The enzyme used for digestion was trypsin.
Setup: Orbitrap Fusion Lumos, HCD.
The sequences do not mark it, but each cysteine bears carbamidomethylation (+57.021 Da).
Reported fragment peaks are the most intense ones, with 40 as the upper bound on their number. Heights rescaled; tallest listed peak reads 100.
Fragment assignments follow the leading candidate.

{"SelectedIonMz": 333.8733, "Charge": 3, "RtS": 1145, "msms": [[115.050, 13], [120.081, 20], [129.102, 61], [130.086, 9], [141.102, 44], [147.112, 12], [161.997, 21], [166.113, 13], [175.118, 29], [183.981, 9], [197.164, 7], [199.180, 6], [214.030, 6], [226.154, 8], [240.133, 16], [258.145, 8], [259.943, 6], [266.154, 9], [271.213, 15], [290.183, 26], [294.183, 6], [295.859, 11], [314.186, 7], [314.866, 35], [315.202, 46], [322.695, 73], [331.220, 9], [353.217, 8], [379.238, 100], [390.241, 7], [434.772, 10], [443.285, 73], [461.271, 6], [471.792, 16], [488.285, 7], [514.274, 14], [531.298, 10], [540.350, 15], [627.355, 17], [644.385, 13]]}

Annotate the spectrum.
175.118 [y1+] | 331.220 [y2+] | 166.113 [y2++] | 531.298 [y4+] | 266.154 [y4++] | 644.385 [y5+] | 322.695 [y5++] | 379.238 [y6++] | 540.350 [b4+] | 514.274 [y4-NH3+] | 627.355 [y5-NH3+] | 314.186 [y5-NH3++] | 226.154 [b3-H2O++]

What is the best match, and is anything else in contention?
K[+114.0429]ILAERR
Confidence: secure, 99%
Competing matches: none

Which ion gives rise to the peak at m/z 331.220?
Identity of m/z 331.220: y2+ - the last 2 residues (RR), charge 1+.

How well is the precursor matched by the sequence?
Using the theoretical m/z of 333.8734, one obtains an error of -0.4 ppm.

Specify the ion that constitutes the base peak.
That's y6++ at m/z 379.238, in other words the last 6 residues (ILAERR), charge 2+.

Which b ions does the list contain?
b4.